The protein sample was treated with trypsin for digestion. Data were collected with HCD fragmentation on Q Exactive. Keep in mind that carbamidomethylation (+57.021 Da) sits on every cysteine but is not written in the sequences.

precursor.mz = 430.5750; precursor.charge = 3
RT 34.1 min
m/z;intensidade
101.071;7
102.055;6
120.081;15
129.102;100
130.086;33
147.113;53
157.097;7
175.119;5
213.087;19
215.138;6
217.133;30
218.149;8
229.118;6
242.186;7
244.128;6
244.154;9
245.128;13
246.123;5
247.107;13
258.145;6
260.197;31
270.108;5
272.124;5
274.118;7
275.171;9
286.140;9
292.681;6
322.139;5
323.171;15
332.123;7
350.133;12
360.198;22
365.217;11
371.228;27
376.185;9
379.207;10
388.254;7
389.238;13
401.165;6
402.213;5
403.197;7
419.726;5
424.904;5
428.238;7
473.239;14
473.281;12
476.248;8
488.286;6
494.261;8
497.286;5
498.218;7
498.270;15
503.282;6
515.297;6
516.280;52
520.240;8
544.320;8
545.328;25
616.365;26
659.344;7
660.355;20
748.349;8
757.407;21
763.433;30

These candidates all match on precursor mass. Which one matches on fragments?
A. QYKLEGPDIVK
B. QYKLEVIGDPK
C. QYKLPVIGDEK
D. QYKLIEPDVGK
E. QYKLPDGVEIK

The answer is QYKLPDGVEIK, option E. Number of matched b and y ions: 3 for A, 3 for B, 5 for C, 5 for D and 7 for E.

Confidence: 99%
Ion assignments: {"a1": 101.071, "imm. E": 102.055, "y1-H2O": 129.102, "y1-NH3": 130.086, "y1": 147.113, "y2-H2O": 242.186, "y2": 260.197, "internal-PDG": 270.108, "internal-DGV": 272.124, "b2-H2O": 274.118, "internal-GVE": 286.140, "y3-H2O": 371.228, "y7^2": 379.207, "y3": 389.238, "internal-DGVE": 401.165, "b3-H2O": 402.213, "b3-NH3": 403.197, "internal-PDGVE": 498.218, "b4-H2O": 515.297, "b4-NH3": 516.280, "y5": 545.328, "y6": 660.355, "y7": 757.407}
Likely also present: PFLDIQK (2+, m/z 430.75): b2 245.128, y2 275.171, y3 388.254, b4 473.239, y4 503.282, y5 616.365, y6 763.433